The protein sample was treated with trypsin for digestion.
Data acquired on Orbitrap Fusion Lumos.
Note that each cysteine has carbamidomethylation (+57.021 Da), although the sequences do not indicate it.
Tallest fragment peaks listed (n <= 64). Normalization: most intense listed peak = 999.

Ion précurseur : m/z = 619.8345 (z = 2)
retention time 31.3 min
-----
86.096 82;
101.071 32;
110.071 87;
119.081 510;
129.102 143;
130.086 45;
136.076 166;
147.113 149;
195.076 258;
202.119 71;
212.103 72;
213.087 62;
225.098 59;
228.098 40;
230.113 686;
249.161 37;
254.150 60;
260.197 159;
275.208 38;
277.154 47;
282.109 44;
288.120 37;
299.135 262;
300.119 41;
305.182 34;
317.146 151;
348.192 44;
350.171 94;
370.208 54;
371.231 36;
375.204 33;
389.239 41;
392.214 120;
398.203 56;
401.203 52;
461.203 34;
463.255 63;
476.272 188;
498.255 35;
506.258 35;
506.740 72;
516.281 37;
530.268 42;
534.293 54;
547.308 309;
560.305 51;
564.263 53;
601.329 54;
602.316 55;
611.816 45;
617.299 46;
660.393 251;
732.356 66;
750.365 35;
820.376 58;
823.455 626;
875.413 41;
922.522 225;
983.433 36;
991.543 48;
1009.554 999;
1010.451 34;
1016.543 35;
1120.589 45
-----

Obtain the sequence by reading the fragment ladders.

The precursor ion at m/z 619.8345 carries charge 2+, so its neutral mass is 1237.654 Da.

The y ladder begins at 19.018 (water plus a proton) and is read from the C-terminus:
y1 147.113: +128.095 = K
y2 260.197: +113.084 = L/I
y3 389.239: +129.042 = E
y4 476.272: +87.033 = S
y5 547.308: +71.036 = A
y6 660.393: +113.085 = L/I
y7 823.455: +163.062 = Y
y8 922.522: +99.067 = V
y9 1009.554: +87.032 = S
Between the last y ion and the whole peptide (MH+): 229.11 = possibly Q + T

b-ion series, N-terminus onward, starting at 1.007 (a proton):
b2 230.113: +229.106 = possibly Q + T
b3 317.146: +87.033 = S

What the steps support is (229.106 Da)SVYLASELK; they leave the rest open. L = Leu or Ile.

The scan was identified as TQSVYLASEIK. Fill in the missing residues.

The gap of 229.106 is TQ, calculated 229.106.
Calculated mass 1237.655 Da; observed 1237.654 Da.

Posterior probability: 99%
Peaks accounted for: 86.096 is L/I immonium | 101.071 is Q immonium | 129.102 is y1-H2O | 130.086 is y1-NH3 | 136.076 is Y immonium | 147.113 is y1 | 202.119 is a2 | 212.103 is b2-H2O | 213.087 is b2-NH3 | 230.113 is b2 | 249.161 is int. YL-CO | 260.197 is y2 | 277.154 is int. YL | 288.120 is int. ASE | 299.135 is b3-H2O | 300.119 is b3-NH3 | 317.146 is b3 | 348.192 is int. YLA | 350.171 is int. SVY | 371.231 is y3-H2O | 389.239 is y3 | 398.203 is b4-H2O | 401.203 is int. LASE | 463.255 is int. SVYL | 476.272 is y4 | 547.308 is y5 | 560.305 is y10-H2O^2 | 660.393 is y6 | 823.455 is y7 | 922.522 is y8 | 991.543 is y9-H2O | 1009.554 is y9 | 1120.589 is y10-NH3